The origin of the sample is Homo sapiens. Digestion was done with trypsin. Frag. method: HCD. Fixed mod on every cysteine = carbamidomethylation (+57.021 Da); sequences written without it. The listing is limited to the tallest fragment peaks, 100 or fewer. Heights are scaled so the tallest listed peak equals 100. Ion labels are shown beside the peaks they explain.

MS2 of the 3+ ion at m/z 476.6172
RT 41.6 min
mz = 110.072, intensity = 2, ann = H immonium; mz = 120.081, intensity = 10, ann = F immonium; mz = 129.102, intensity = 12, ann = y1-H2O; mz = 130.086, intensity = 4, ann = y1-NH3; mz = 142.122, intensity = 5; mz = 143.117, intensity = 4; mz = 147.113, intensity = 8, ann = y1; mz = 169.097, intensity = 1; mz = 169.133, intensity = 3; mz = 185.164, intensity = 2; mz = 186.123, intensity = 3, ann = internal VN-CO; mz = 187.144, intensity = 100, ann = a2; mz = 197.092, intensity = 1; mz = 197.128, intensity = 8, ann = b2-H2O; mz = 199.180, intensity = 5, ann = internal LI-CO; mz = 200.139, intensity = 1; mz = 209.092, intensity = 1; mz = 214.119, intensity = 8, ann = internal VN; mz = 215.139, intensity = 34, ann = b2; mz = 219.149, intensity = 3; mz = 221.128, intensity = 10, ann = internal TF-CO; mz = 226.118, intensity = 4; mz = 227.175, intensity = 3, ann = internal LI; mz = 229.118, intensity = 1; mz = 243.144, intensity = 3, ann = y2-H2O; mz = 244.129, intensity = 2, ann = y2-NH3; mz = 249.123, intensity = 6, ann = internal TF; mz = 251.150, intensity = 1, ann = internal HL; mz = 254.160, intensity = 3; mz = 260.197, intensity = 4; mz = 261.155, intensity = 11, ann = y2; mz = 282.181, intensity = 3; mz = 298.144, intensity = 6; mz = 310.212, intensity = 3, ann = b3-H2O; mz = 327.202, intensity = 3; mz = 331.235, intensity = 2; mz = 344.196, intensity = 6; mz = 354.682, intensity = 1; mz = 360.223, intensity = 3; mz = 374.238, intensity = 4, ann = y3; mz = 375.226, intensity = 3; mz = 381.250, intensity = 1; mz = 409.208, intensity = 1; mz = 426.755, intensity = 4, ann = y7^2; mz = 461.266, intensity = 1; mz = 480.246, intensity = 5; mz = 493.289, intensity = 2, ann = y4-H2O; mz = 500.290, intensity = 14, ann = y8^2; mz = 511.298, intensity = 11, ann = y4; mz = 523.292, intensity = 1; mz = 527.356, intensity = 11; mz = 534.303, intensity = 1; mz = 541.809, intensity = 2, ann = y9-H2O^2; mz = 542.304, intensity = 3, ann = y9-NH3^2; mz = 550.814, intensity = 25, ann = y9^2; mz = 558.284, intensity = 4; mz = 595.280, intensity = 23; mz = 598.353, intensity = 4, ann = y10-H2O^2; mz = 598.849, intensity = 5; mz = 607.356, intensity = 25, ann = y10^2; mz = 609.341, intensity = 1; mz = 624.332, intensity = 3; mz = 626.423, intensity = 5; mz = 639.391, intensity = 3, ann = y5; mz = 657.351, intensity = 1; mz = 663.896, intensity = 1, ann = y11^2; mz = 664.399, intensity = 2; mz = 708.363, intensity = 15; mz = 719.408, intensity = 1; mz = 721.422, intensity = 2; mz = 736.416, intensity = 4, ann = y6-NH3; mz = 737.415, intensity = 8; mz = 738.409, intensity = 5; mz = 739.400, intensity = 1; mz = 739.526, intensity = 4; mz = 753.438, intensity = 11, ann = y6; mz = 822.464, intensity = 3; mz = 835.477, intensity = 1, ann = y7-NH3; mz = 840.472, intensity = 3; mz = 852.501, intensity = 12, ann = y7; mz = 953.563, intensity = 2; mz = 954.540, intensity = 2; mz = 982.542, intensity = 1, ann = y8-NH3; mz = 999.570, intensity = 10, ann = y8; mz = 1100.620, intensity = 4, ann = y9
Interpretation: TLITFVNKHLNK
Probability correct: 99%
Chemical formula: C66H110N18O17 | Precursor error: +0.1 ppm | Protein match: Alpha-parvin (PARVA, Q9NVD7) | Protein positions: 267-278 | Precursor neutral mass: 1426.830 Da